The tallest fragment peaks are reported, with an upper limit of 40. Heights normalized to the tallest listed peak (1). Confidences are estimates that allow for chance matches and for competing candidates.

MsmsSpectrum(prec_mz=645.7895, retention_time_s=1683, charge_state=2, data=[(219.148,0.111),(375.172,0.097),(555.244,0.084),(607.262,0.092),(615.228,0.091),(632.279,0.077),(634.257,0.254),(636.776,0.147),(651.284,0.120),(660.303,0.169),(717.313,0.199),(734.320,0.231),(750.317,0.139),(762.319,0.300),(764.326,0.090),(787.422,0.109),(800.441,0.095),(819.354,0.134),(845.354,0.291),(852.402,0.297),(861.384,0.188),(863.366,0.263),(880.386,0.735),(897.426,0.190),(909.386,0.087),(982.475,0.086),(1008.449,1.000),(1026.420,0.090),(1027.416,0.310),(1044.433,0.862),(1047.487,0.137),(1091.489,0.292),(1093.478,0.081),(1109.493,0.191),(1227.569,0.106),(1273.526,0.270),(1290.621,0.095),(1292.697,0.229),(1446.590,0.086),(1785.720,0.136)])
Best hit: FVFEHGYQTY [secure, 99%]
Modified residues: none; Formula: C63H79N13O17; Monoisotopic mass: 1289.5717 Da; Share of listed intensity explained: 54%; Backbone bonds with an ion: 6 of 9; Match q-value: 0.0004; Species: Homo sapiens; Neutral mass: 1289.564 Da; Residues whose order the peaks leave open: F1-V2, F3-H5
Identified fragments:
1044.433: y(8)
660.303: b(5)
717.313: b(6)
880.386: b(7)
1008.449: b(8)
1109.493: b(9)
555.244: b(9)²⁺
750.317: y(6)-H2O
1026.420: y(8)-H2O
1027.416: y(8)-NH3
1091.489: b(9)-H2O
219.148: a(2)
852.402: a(7)
636.776: precursor-H2O²⁺

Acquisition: Sample origin: Homo sapiens. Sample details: material: pleural effusion cells; clinical group: epithelioid malignant pleural mesothelioma; extract: HLA class I peptides (W6/32 immunoprecipitation). Peptides analyzed as is, no protease digest. Which instrument? Bruker Daltonics timsTOF series.